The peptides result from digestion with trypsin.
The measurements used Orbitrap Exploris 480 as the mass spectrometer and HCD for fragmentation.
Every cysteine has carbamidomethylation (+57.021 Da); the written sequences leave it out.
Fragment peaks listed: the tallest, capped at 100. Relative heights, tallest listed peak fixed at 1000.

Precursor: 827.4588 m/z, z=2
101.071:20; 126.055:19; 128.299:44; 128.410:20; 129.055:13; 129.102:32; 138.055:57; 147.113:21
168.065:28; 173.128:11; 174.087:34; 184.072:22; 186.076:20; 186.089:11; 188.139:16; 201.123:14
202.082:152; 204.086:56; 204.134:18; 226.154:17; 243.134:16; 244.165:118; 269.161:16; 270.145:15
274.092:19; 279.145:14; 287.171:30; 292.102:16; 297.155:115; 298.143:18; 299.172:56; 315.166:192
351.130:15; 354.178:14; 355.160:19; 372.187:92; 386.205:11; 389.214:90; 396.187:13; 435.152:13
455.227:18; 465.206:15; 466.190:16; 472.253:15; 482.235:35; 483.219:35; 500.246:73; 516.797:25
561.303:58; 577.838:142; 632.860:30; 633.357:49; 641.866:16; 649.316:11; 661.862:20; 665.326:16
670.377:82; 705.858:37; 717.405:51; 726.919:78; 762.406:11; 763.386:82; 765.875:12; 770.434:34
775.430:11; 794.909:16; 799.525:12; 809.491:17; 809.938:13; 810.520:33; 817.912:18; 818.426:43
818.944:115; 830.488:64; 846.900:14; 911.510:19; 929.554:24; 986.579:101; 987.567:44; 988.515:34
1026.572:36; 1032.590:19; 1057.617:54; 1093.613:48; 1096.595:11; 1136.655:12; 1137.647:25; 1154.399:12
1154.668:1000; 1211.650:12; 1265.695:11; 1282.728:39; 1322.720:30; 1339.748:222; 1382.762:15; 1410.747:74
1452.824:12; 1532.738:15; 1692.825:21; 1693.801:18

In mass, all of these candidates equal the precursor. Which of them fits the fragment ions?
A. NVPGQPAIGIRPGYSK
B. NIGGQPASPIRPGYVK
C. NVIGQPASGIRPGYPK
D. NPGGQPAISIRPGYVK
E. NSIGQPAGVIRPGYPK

Select E (NSIGQPAGVIRPGYPK). Match counts for b and y ions: 2 for A, 3 for B, 8 for C, 2 for D and 23 for E.

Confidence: 0.99
Peak assignments:
Q immonium	101.071
y_1-H2O+	129.102
y_1+	147.113
int(SI-CO)	173.128
a_2+	174.087
b_2-H2O+	184.072
int(GQ)	186.089
int(SI)	201.123
b_2+	202.082
y_2-H2O+	226.154
y_2+	244.165
a_3+	287.171
b_3-H2O+	297.155
b_3-NH3+	298.143
int(IGQ)	299.172
b_3+	315.166
b_4-H2O+	354.178
b_4-NH3+	355.160
b_4+	372.187
int(SIGQ)	386.205
a_5+	472.253
b_5-H2O+	482.235
b_5-NH3+	483.219
b_5+	500.246
y_5+	561.303
y_11++	577.838
y_12-NH3++	633.357
y_12++	641.866
y_13-NH3++	661.862
y_13++	670.377
y_6+	717.405
y_14++	726.919
y_15++	770.434
prec-NH3++	818.944
y_7+	830.488
y_8+	929.554
y_9+	986.579
y_10+	1057.617
b_11+	1093.613
y_11-NH3+	1137.647
y_11+	1154.668
y_12-NH3+	1265.695
y_12+	1282.728
y_13-NH3+	1322.720
y_13+	1339.748
a_14+	1382.762
b_14+	1410.747
y_14+	1452.824